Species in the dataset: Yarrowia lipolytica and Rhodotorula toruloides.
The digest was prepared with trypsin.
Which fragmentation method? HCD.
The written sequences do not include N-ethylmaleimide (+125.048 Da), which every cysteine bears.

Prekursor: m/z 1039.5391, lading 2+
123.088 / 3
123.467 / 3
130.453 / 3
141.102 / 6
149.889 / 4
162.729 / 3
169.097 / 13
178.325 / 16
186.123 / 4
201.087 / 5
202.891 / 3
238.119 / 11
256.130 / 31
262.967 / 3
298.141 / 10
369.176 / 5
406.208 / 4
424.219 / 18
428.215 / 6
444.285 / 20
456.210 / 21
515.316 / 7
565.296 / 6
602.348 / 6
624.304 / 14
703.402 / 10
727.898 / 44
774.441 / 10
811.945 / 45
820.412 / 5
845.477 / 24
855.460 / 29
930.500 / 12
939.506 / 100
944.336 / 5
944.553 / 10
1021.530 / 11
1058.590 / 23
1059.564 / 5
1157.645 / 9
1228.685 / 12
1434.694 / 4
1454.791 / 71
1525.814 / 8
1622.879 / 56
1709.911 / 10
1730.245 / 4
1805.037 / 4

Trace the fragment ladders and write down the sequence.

Precursor: m/z 1039.5391; charge: 2+; neutral mass: 2077.064 Da.

y series, reading in from the C-terminus, initial value water plus a proton (19.018):
y(n) 444.285: +425.267 = unidentified residues
y(n) 515.316: +71.031 = A
y(n) 602.348: +87.032 = S
y(n) 703.402: +101.054 = T
y(n) 774.441: +71.039 = A
y(n) 845.477: +71.036 = A
y(n) 944.553: +99.076 = V
y(n) 1058.590: +114.037 = N
y(n) 1157.645: +99.055 = V
y(n) 1228.685: +71.040 = A
y(n) 1454.791: +226.106 = a gap that fits E + P (order open)
y(n) 1525.814: +71.023 = A
y(n) 1622.879: +97.065 = P
y(n) 1709.911: +87.032 = S
MH+ exceeds the last y ion by 368.16, corresponding to unidentified residues

b ladder, read from the N-terminal end, beginning with a proton (1.007):
b2 201.087: +200.080 = a gap that fits A + E (order open)
b3 298.141: +97.054 = P
b4 369.176: +71.035 = A
b5 456.210: +87.034 = S
b7 624.304: +168.094 = a gap that fits A + P (order open)

Reading, N- to C-terminus: <200.080>PASPA<226.106>AVNVAATSA<425.267> (unresolved stretches are given as masses).

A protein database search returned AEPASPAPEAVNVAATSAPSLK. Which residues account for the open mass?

Gap 200.080 -> AE (200.080)
Gap 226.106 -> PE (226.095)
Gap 425.267 -> PSLK (425.264)
Whole peptide: calculated 2077.069 Da, measured 2077.064.

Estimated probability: 99%
Peak labels:
internal PA-CO	141.102
internal PA	169.097
b2	201.087
internal PAS-H2O	238.119
internal PAS	256.130
b3	298.141
b4	369.176
internal PASPA	424.219
a5	428.215
y4	444.285
b5	456.210
y5	515.316
internal PAPEAV	565.296
y6	602.348
b7	624.304
y7	703.402
y15^2+	727.898
y8	774.441
y17^2+	811.945
y9	845.477
y18^2+	855.460
y20-H2O^2+	930.500
y20^2+	939.506
y10	944.553
y11	1058.590
y12	1157.645
y13	1228.685
y15	1454.791
y16	1525.814
y17	1622.879
y18	1709.911